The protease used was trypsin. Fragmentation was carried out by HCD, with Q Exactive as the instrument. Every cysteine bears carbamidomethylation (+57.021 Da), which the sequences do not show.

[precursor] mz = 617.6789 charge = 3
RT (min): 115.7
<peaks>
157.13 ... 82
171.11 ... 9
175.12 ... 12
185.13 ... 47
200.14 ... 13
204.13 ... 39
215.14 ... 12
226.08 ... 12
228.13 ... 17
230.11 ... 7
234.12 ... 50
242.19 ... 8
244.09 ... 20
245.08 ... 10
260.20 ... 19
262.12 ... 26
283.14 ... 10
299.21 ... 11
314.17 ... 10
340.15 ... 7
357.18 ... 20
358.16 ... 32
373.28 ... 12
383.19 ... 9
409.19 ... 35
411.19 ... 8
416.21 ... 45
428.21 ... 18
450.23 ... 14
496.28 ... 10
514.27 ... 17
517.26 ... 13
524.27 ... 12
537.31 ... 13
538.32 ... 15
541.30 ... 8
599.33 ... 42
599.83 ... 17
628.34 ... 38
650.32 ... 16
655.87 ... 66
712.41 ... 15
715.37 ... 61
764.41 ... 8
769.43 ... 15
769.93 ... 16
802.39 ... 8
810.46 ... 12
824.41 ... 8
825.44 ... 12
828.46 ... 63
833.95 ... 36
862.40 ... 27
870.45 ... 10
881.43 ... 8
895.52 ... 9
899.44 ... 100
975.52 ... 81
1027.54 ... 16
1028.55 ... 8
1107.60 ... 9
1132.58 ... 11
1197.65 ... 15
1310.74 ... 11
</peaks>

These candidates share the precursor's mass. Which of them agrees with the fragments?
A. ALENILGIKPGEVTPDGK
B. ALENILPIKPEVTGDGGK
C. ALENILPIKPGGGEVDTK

The answer is ALENILGIKPGEVTPDGK, option A.

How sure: almost certain, 99%
Peaks accounted for: 157.13 (a2); 171.11 (internal LG); 185.13 (b2); 200.14 (internal NI-CO); 204.13 (y2); 226.08 (internal EN-H2O); 228.13 (internal NI); 242.19 (internal IK); 244.09 (internal EN); 299.21 (internal GIK); 314.17 (b3); 357.18 (internal LEN); 383.19 (internal PGEV); 411.19 (b4-NH3); 416.21 (y4); 428.21 (b4); 450.23 (y9 2+); 514.27 (y10 2+); 517.26 (y5); 524.27 (b5-NH3); 541.30 (b5); 599.33 (y12 2+); 655.87 (y13 2+); 712.41 (y14 2+); 769.43 (y15 2+); 769.93 (y15 2+ M+1); 802.39 (y8); 825.44 (y16-NH3 2+); 833.95 (y16 2+); 881.43 (y9-H2O); 899.44 (y9); 1027.54 (y10); 1197.65 (y12); 1310.74 (y13)